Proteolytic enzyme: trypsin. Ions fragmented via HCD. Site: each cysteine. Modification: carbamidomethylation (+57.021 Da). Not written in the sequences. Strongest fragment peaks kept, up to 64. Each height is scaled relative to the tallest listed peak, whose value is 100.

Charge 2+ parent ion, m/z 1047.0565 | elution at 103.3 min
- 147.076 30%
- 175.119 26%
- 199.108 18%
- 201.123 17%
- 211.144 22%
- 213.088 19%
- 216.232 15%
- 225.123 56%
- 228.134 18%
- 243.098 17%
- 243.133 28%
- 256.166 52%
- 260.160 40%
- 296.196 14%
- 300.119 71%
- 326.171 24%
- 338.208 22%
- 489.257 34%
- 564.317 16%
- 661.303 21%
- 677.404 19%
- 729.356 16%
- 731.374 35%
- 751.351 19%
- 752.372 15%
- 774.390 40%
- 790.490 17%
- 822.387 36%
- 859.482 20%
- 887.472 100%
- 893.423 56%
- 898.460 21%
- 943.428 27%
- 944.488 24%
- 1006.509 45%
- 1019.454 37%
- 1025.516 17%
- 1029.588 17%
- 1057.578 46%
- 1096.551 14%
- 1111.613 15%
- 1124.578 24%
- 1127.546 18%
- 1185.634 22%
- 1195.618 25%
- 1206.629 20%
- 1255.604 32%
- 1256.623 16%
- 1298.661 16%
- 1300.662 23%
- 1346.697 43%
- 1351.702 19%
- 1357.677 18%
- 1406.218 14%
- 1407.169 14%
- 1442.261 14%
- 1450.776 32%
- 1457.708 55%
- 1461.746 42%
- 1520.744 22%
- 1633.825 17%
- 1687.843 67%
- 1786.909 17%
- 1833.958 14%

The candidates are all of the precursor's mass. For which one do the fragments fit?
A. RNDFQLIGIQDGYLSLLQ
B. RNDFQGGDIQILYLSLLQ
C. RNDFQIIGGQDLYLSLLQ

The answer is RNDFQLIGIQDGYLSLLQ, option A.

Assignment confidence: very strong, 99%
Interpreted peaks:
887.47 b7
1057.58 b9
260.16 y2
774.39 b6
147.08 y1
243.13 y2-NH3
944.49 b8
1300.66 b11
1520.74 b13
1185.63 b10
661.30 b5
859.48 a7
1206.63 y11
1357.68 b12
1633.83 b14
1029.59 a9
752.37 b13-NH3 2+
1833.96 b16